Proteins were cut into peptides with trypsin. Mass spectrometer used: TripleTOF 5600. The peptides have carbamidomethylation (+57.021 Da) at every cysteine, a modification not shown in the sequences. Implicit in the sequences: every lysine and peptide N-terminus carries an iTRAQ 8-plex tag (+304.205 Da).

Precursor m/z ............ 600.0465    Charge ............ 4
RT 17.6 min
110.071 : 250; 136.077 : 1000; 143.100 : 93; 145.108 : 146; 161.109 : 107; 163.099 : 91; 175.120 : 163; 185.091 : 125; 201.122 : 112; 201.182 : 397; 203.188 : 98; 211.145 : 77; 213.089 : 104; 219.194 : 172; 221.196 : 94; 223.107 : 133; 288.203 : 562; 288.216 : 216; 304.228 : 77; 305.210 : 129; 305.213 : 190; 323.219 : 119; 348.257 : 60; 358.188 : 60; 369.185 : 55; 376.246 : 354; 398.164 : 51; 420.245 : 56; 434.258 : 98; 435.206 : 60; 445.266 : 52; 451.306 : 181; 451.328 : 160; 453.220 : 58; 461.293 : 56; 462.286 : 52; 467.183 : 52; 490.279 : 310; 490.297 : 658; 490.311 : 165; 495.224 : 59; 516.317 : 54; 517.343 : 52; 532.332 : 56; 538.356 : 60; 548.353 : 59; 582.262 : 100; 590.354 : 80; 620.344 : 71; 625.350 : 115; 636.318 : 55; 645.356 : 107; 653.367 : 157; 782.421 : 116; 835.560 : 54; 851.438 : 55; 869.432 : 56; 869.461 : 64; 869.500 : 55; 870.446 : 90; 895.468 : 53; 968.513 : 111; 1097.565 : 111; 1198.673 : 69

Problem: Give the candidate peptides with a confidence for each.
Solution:
1. ANYPDGQSYEVSHEIDLR, 0.99

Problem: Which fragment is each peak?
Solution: Imm-H = 110.071 | Imm-Y = 136.077 | y1 = 175.120 | internal PD-CO = 185.091 | internal PD = 213.089 | y2 = 288.203 | cleaved tag = 305.213 | a1 = 348.257 | b1 = 376.246 | b2 = 490.297 | internal HEID = 495.224 | y4 = 516.317 | a3 = 625.350 | b3-NH3 = 636.318 | y5 = 645.356 | b3 = 653.367 | y6 = 782.421 | y7-H2O = 851.438 | y7 = 869.461 | y8 = 968.513 | y9 = 1097.565

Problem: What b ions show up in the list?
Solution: b1, b2 and b3.